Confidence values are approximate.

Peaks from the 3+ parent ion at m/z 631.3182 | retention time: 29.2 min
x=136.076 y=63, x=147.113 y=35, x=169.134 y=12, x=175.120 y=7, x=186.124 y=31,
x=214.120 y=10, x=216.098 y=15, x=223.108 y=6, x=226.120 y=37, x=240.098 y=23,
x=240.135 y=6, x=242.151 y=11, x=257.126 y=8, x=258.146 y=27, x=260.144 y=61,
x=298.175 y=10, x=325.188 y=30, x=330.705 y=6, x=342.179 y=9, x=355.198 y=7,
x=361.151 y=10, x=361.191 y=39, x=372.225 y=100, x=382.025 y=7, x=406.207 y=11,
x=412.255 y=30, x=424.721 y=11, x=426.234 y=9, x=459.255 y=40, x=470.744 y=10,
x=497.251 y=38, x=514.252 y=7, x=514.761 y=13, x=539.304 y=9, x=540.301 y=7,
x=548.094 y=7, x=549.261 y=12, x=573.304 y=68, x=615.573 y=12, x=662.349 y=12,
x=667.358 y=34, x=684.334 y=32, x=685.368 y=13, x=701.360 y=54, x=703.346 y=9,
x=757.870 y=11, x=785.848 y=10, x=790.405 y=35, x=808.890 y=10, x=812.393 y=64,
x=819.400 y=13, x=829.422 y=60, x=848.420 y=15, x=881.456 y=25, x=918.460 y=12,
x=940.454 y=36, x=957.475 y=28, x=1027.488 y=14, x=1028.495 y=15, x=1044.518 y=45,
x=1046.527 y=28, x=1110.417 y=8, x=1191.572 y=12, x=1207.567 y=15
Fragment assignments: 147.11 [y_1] | 372.23 [y_3] | 459.26 [y_4] | 573.30 [y_5] | 701.36 [y_6] | 829.42 [y_7] | 957.48 [y_8] | 1044.52 [y_9] | 1207.57 [y_10] | 260.14 [b_2] | 361.19 [b_3] | 685.37 [b_6] | 848.42 [b_7] | 424.72 [b_7++] | 1191.57 [b_10] | 258.15 [y_2-NH3] | 355.20 [y_3-NH3] | 684.33 [y_6-NH3] | 342.18 [y_6-H2O++] | 812.39 [y_7-NH3] | 406.21 [y_7-H2O++] | 940.45 [y_8-NH3] | 1027.49 [y_9-NH3] | 514.25 [y_9-NH3++] | 757.87 [y_13-NH3++] | 539.30 [b_5-H2O] | 667.36 [b_6-H2O] | 216.10 [SQ internal] | 226.12 [PQ internal] | 257.13 [QQ internal] | 298.18 [TPV internal] | 325.19 [PVQ internal] | 426.23 [TPVQ internal] | 703.35 [PVQYSQ internal] | 136.08 [imm(Y)] | 1028.50 [y_9-NH3 isotope]
Ranking:
1. MKTPVQYSQQQNSPQK (0.99)
Modified residues: none; Elemental formula: C80H130N24O27S; Calculated mass: 1890.9258 Da; Protein: Proliferation marker protein Ki-67 (MKI67, P46013); Position in protein: 345-360; Species: Homo sapiens; Precursor neutral mass: 1890.933 Da; Residues the ladder does not order: M1-K2, P4-Q6, P14-Q15

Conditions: The sample was taken from Homo sapiens. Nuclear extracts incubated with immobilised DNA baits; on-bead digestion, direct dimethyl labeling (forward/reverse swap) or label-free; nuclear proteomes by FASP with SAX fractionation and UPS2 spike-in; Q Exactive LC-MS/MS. Sample details: treatment: SP1 motif DNA; method: label-free; reduction/alkylation: TCEP and MMTS. The protease here was trypsin. Fragmentation technique: HCD.